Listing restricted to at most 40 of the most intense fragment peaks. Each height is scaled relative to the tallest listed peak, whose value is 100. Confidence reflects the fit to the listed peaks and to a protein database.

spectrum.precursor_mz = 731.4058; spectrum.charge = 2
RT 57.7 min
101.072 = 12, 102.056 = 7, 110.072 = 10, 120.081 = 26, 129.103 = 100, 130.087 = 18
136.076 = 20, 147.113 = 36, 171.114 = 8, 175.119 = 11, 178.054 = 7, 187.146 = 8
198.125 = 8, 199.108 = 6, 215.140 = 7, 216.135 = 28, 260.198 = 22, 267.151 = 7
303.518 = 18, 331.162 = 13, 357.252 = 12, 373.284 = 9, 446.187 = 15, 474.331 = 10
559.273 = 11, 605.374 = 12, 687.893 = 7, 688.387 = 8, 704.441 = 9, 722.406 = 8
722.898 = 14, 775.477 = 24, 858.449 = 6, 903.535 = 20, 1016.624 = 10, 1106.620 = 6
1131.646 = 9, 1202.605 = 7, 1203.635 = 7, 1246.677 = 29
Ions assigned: y1 147.113 | y2 260.198 | y3 373.284 | y6 704.441 | y7 775.477 | y8 903.535 | y9 1016.624 | y10 1131.646 | y11 1246.677 | y12^2 687.893 | b2 216.135 | b3 331.162 | b4 446.187 | b5 559.273 | b11 1202.605 | y1-H2O 129.103 | y1-NH3 130.087 | b2-H2O 198.125 | b2-NH3 199.108 | p-H2O^2 722.406 | p-NH3^2 722.898 | Q immonium 101.072
Candidate: SKDDLQAIMSLLK (prob. 0.99)
Modified residues: none; Formula: C63H112N16O21S; Monoisotopic mass: 1460.7909 Da; Protein match: Nucleotide-binding protein KB449_14280 (KB449_14280, A0ABT6TH32); Location: 137-149; Neutral mass: 1460.797 Da

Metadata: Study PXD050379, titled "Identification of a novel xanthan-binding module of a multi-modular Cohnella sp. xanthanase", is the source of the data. Origin (species): Cohnella sp. Sample conditions: strain: 56 VKM B-36720; genome: JAZDQE000000000; material: culture supernatant (secretome); extract: in-gel tryptic digest. The protease here was trypsin. For these measurements the instrument was Q Exactive HF and fragmentation was done by HCD.